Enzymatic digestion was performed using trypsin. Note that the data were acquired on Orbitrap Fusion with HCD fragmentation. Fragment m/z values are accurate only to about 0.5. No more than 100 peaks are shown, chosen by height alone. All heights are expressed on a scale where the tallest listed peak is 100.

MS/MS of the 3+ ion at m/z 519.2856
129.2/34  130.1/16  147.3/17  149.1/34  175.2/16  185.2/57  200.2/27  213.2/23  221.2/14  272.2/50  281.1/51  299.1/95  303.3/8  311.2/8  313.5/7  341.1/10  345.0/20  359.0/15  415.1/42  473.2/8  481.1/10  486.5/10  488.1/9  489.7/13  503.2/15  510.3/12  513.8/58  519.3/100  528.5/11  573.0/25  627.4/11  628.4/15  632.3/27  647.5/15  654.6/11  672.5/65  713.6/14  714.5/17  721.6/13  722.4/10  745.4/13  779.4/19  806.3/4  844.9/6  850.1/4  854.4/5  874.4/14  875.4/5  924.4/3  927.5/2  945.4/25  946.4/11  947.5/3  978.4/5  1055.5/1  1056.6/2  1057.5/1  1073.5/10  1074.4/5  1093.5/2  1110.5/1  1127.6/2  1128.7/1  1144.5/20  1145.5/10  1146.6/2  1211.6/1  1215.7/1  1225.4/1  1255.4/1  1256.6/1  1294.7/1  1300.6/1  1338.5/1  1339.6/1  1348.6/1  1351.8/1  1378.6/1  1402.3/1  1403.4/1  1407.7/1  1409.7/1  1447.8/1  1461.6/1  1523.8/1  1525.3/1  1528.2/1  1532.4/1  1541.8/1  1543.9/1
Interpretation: IVAQAQAEIEAERK (99%)
PTMs: none; Formula: C66H114N20O23; Monoisotopic mass: 1554.8366 Da; Mass error: -1.0 ppm; Cleavages seen: 10 of 13; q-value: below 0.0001; Order not shown by the fragments: I1-V2, A3-Q4, A11-E12
Fragment matches: 129.2 y1-H2O; 147.3 y1; 185.2 a2; 213.2 b2; 303.3 y2; 473.2 y8++; 503.2 y4; 573.0 y10++; 627.4 b12++; 632.3 y5; 672.5 y12++; 745.4 y6; 874.4 y7; 875.4 y7 isotope; 924.4 b9; 927.5 y8-H2O; 945.4 y8; 946.4 y8 isotope; 1073.5 y9; 1074.4 y9 isotope; 1144.5 y10; 1145.5 y10 isotope; 1409.7 b13